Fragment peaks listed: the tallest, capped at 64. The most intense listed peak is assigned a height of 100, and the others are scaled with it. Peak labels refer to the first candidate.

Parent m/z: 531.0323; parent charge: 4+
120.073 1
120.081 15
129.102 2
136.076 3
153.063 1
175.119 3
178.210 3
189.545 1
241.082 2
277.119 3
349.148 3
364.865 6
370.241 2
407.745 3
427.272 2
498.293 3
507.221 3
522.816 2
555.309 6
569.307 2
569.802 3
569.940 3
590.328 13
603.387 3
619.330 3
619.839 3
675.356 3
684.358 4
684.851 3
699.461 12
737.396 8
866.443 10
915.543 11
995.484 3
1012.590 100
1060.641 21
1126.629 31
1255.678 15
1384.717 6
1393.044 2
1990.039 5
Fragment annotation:
175.119 y1+
699.461 y6+
407.745 y7++
915.543 y8+
1012.590 y9+
1126.629 y10+
1255.678 y11+
1384.717 y12+
370.241 b3+
427.272 b4+
590.328 b5+
737.396 b6+
866.443 b7+
995.484 b8+
498.293 y9-NH3++
555.309 y10-NH3++
619.330 y11-H2O++
684.358 y12-NH3++
277.119 internal FE
349.148 internal QGY
120.081 Imm-F
136.076 Imm-Y
Rank 1: KLQGYFEENPTDLAALRR (99%)
Modifications: none | Monoisotopic mass: 2120.1015 Da | Matched intensity: 79% | Backbone bonds with an ion: 11 of 17 | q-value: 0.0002 | Measured neutral mass: 2120.100 Da | Order not shown by the fragments: K1-Q3, L13-R17

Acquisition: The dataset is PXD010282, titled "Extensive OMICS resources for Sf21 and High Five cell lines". Species in the dataset: Spodoptera frugiperda and Trichoplusia ni. The protein sample was treated with trypsin for digestion. The software merged each recognised isotope cluster into one peak at charge 1.